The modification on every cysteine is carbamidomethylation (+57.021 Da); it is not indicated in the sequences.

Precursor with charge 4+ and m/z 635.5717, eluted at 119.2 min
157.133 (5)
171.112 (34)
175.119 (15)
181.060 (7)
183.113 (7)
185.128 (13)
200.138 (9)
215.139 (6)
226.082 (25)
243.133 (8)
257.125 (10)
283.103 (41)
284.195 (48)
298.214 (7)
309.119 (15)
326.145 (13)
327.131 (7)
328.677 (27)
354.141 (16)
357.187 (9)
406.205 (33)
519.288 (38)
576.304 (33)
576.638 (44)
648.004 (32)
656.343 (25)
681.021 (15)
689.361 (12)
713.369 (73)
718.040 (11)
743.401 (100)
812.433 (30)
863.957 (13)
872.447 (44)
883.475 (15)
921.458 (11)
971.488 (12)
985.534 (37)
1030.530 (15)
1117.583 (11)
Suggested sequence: ENGAQVVDIRDPQSFAVGHISGSR (good, 90%)
Modified residues: none | Molecular formula: C107H171N35O37 | Theoretical neutral mass: 2538.2575 Da | Precursor mass error: +0.1 ppm | Explained intensity: 52% | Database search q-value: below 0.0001 | Stretches of unproven order: E1-V7, I9-Q13, S21-S23
Matched peaks: y7 at 713.37 | y16+++ iso1 at 576.64 | b3-H2O at 283.10 | y5 at 519.29 | y16+++ at 576.30 | y4 at 406.21 | y8 at 812.43 | y6++ at 328.68 | y6 at 656.34 | b2-H2O at 226.08 | b4-H2O at 354.14 | y9 at 883.48 | y10 at 1030.53 | y1 at 175.12 | y16++ at 863.96 | y17++ at 921.46 | y11 at 1117.58 | internal-GAQ at 257.13 | y7++ at 357.19
Likely also present: VALLEPQELTR/2 at m/z 634.86, with b2 at 171.11 | b3 at 284.20 | y6 at 743.40 | y7 at 872.45 | y8 at 985.53

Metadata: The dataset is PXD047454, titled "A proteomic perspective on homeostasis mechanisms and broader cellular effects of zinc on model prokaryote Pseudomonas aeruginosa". Sample: Pseudomonas aeruginosa PAO1. Sample details: material: cells; medium: M9 minimal medium; time: 16 h (mid-log phase). Proteins were proteolysed with trypsin. Mass spectrometer: Q Exactive.